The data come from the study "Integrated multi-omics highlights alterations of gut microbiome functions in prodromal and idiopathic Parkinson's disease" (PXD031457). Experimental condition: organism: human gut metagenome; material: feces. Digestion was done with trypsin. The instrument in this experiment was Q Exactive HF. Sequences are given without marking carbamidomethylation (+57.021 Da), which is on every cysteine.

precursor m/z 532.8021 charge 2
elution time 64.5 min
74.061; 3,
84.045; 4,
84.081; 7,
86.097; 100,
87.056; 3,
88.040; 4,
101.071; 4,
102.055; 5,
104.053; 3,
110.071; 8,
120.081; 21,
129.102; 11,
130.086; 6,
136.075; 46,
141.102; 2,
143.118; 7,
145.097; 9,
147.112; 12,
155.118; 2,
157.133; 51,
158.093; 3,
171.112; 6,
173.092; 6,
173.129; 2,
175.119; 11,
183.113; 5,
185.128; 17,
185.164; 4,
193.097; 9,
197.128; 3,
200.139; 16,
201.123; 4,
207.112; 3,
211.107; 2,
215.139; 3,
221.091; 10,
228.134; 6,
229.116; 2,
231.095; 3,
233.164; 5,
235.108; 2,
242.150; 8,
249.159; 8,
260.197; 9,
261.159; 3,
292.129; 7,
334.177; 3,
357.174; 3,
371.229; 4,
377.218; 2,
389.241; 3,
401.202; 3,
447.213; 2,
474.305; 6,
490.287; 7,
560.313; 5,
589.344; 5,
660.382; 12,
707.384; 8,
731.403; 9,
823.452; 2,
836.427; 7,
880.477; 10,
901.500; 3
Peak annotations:
- y1 +K, 147.112
- y2 +L, 260.197
- y3 +E, 389.241
- y4 +T, 490.287
- y7 +YAV, 823.452
- y8 +G, 880.477
- b2 +AL, 185.128
- b3 +G, 242.150
- y1-H2O, 129.102
- y1-NH3, 130.086
- y3-H2O, 371.229
- a2, 157.133
- int. LG-CO, 143.118
- int. LG, 171.112
- int. VT-CO, 173.129
- int. VT-H2O, 183.113
- int. GY-CO, 193.097
- int. VT, 201.123
- int. YA-CO, 207.112
- int. GY, 221.091
- int. TE, 231.095
- int. YA, 235.108
- int. GYA, 292.129
- int. LGY, 334.177
- int. AVTE, 401.202
- immonium T, 74.061
- immonium E-H2O, 84.045
- immonium K-NH3, 84.081
- immonium L/I, 86.097
- immonium E, 102.055
- immonium Y, 136.075
Possible identities:
* ALGYAVTELK [medium, 65%]
* ALGYAVTEIK [very low, 35%]